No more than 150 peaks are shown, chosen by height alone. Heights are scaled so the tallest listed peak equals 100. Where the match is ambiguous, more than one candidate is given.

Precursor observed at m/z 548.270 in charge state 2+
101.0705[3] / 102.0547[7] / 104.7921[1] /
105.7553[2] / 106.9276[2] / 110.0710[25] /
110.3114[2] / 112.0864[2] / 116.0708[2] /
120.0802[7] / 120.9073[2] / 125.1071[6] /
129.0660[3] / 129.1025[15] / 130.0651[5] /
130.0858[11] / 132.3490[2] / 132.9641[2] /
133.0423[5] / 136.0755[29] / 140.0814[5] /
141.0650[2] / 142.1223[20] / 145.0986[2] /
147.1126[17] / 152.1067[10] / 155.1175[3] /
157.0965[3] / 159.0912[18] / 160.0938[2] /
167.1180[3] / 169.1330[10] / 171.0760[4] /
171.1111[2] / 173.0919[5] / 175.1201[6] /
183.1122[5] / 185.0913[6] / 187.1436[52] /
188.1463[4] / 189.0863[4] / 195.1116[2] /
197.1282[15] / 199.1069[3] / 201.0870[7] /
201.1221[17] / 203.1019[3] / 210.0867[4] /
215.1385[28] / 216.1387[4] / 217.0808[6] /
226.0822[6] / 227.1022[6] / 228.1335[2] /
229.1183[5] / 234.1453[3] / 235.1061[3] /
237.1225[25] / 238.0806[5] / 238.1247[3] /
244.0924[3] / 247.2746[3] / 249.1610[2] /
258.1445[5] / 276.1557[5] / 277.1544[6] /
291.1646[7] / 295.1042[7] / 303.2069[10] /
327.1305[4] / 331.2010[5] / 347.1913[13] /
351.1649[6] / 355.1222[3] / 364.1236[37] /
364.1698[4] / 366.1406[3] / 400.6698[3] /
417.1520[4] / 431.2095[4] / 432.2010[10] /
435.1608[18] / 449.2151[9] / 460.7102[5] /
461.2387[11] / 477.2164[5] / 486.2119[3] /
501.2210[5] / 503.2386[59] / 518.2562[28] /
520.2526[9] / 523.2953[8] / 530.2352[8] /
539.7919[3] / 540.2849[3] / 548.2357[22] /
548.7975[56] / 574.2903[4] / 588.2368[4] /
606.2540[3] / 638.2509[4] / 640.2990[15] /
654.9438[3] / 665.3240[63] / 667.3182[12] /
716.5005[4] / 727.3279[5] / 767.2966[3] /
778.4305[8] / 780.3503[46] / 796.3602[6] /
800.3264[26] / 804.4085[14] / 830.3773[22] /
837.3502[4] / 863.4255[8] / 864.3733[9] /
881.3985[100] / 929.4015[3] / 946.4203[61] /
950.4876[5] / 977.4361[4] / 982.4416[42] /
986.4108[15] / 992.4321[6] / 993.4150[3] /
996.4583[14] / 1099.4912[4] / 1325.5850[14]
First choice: LTTDFGNAEK
How sure: firm, 99%
Next best: -
Molecular formula: C47H74N12O18; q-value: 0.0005
Peak annotations: 102.0547 imm. E, 120.0802 imm. F, 129.1025 y1-H2O, 130.0858 y1-NH3, 147.1126 y1, 187.1436 a2, 188.1463 a2 isotope, 197.1282 b2-H2O, 215.1385 b2, 258.1445 y2-H2O, 276.1557 y2, 347.1913 y3, 431.2095 b4, 432.2010 y8-H2O 2+, 461.2387 y4, 518.2562 y5, 665.3240 y6, 780.3503 y7, 864.3733 y8-NH3, 881.3985 y8, 982.4416 y9

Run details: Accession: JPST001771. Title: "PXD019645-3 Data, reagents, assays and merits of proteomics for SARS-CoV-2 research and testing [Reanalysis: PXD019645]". Sample conditions: material: cells. Enzyme: trypsin. The data come from Orbitrap Fusion Lumos.